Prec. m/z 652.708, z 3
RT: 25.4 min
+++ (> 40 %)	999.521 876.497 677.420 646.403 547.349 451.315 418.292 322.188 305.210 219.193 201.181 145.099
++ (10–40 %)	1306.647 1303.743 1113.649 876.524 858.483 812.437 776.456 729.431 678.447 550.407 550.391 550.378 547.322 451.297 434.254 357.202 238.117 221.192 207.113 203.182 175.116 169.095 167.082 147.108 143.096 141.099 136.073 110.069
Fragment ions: 451.315 is y1 +K(itraq8), 550.391 is y2 +V, 678.447 is y3 +Q, 418.292 is b1 +(itraq8)-I, 547.349 is b2 +E, 646.403 is b3 +V, 876.497 is b5 +TE, 729.431 is b4-H2O, 858.483 is b5-H2O, 305.210 is cleaved tag
Best match: (itraq8)-IEVTEPASFQVK(itraq8) (99%)
Mods: an iTRAQ 8-plex tag on the N-terminus and an iTRAQ 8-plex tag on K12; Molecular formula: C75[13C]14H146N20[15N]2O26; Theoretical neutral mass: 1955.1189 Da; Explained intensity: 33%; Backbone bonds with an ion: 7 of 11; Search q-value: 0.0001; Measured neutral mass: 1955.102 Da; Stretches of unproven order: T4-E5, P6-F9

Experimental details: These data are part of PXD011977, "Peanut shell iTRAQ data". Origin (species): Arachis hypogaea. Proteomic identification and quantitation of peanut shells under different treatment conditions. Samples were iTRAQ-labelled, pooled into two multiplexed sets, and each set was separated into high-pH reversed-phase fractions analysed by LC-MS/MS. The digestion used trypsin. Spectrometer: TripleTOF 5600.